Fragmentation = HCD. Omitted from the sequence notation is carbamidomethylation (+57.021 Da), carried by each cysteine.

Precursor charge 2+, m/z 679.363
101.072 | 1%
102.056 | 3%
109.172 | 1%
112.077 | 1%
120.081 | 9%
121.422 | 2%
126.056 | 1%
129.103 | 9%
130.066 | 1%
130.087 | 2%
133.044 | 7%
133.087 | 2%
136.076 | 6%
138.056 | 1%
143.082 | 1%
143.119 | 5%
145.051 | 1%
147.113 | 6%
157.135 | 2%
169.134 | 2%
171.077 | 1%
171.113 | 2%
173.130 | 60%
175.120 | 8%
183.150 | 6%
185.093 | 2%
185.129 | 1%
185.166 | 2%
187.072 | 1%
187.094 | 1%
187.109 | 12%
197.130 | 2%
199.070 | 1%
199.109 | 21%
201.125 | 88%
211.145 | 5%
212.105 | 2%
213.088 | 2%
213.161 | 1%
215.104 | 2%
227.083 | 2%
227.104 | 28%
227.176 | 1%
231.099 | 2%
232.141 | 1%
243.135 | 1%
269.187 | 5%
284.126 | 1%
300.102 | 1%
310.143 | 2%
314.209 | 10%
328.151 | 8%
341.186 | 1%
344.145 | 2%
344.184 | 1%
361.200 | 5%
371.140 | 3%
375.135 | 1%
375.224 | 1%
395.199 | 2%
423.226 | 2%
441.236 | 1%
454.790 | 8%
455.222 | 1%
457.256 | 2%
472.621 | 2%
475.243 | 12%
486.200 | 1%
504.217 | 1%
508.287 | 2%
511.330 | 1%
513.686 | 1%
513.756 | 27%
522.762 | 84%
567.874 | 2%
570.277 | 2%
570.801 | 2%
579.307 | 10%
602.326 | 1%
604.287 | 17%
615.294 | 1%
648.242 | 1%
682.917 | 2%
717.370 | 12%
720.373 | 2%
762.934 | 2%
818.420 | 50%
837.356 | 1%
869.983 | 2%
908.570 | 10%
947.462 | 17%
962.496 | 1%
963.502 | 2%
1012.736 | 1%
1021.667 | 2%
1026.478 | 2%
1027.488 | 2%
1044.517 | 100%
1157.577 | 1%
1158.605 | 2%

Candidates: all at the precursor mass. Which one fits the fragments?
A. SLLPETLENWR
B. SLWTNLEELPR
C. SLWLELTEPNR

Answer: A
Number of matched b and y ions: 12 for A, 4 for B and 4 for C.

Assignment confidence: very high
Labelled peaks: y1 +R (175.120), y2 +W (361.200), y3 +N (475.243), y4 +E (604.287), y5 +L (717.370), y6 +T (818.420), y7 +E (947.462), y8 +P (1044.517), y8++ (522.762), y9++ +L (579.307), b2 +SL (201.125), b3 +L (314.209), y8-NH3 (1027.488), y8-H2O++ (513.756), a2 (173.130), LP-CO internal (183.150), PE-CO internal (199.109), LP internal (211.145), ET-H2O internal (213.088), PE internal (227.104), LL internal (227.176), ET internal (231.099), LE internal (243.135), PET-H2O internal (310.143), PET internal (328.151), ETL internal (344.184), LPET internal (441.236), PETLE internal (570.277), imm(E) (102.056)